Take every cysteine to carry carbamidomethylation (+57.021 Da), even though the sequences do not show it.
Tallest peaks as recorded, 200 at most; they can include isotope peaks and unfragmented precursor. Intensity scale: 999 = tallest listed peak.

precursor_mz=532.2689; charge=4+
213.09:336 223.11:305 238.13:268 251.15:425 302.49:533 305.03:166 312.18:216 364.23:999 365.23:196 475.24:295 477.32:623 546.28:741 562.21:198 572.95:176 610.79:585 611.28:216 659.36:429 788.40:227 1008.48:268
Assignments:
- y2 +HR, 312.18
- y3 +Y, 475.24
- y3(2+), 238.13
- y4 +A, 546.28
- y5 +I, 659.36
- y6 +E, 788.40
- y8 +GY, 1008.48
- y10(2+) +PD, 610.79
- b2 +IH, 251.15
- b3 +L, 364.23
- b4 +L, 477.32
- internal PD, 213.09
- internal PDGYE, 562.21
- b3 M+1, 365.23
- y10(2+) M+1, 611.28
Call: IHLLPSMNPDGYEIAYHR (0.99)
PTMs: none
Calculated mass: 2125.0415 Da
Precursor mass error: +2.3 ppm
Matched intensity: 84%
Bond coverage: 10 of 17
Protein match: Probable carboxypeptidase X1 (CPXM1, Q96SM3)
Protein positions: 397-414
Taxon: Homo sapiens

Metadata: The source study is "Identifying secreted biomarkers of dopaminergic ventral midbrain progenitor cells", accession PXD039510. Organism: Homo sapiens. Sample conditions: method: label-free LC-MS/MS, Q Exactive HF-X. Enzyme: trypsin. Fragmentation technique: HCD.